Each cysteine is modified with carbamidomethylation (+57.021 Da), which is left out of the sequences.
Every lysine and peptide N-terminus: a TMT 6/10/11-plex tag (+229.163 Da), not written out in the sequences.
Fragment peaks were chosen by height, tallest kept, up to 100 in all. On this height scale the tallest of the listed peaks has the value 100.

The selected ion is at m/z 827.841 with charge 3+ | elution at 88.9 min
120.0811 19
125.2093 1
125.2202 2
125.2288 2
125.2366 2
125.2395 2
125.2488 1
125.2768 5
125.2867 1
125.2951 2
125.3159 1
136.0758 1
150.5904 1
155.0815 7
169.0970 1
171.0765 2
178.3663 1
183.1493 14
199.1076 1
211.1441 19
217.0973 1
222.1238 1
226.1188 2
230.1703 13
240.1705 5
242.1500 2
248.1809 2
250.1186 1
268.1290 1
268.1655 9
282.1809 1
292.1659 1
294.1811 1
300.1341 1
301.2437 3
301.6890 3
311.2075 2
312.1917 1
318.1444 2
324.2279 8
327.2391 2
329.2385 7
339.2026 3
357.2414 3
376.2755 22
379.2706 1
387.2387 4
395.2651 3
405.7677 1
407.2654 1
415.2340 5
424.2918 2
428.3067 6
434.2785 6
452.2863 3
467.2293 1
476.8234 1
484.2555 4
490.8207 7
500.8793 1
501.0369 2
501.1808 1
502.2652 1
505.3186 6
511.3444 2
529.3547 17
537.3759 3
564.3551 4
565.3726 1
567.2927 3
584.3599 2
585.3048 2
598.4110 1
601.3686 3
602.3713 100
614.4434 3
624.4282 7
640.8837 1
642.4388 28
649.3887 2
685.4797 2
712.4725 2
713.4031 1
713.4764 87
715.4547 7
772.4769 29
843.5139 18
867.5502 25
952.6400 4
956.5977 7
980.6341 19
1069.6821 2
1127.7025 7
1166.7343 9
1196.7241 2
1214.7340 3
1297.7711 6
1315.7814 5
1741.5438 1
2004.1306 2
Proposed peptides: {"VVTIAPGLFSTPLLAGLPEK": "99%"}
Explained intensity: 84%
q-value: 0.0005
Protein match: 3-hydroxyacyl-CoA dehydrogenase type-2 (hsd17b10, A0A8C4ZZ74)
Position in protein: 1134-1153
Taxon: Gadus morhua
Precursor neutral mass: 2480.501 Da
Order taken from the database: P6-G7
Matched peaks: immonium F = 120.08, int. PG = 155.08, int. AP = 169.10, int. PL-CO = 183.15, int. TP = 199.11, int. PL = 211.14, int. APG = 226.12, whole tag = 230.17, int. LAG = 242.15, int. PGL = 268.17, int. IAP = 282.18, int. TPL-H2O = 294.18, a1 = 301.24, y3++ = 301.69, int. TPL = 312.19, int. PLL = 324.23, b1 = 329.24, int. IAPG = 339.20, y1 = 376.28, int. PLLA = 395.27, int. PGLF = 415.23, b2 = 428.31, int. PLLAG = 452.29, int. PGLFS = 502.27, y2 = 505.32, b3-H2O = 511.34, b3 = 529.35, int. PLLAGL = 565.37, y3-H2O = 584.36, y3 = 602.37, a4 = 614.44, b4-H2O = 624.43, b4 = 642.44, a5 = 685.48, b5 = 713.48, y4 = 715.45, y5 = 772.48, y6 = 843.51, b7 = 867.55, a8 = 952.64, y7 = 956.60, b8 = 980.63, y8 = 1069.68, b9 = 1127.70, y9 = 1166.73, b10-H2O = 1196.72, b10 = 1214.73, b11-H2O = 1297.77, b11 = 1315.78

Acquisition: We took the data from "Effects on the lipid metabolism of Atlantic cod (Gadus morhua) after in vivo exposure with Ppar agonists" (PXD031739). Origin (species): Gadus morhua. Sample conditions: material: liver. Proteins were subjected to digestion with trypsin. The mass spectrometer used was Q Exactive, with HCD as the fragmentation method.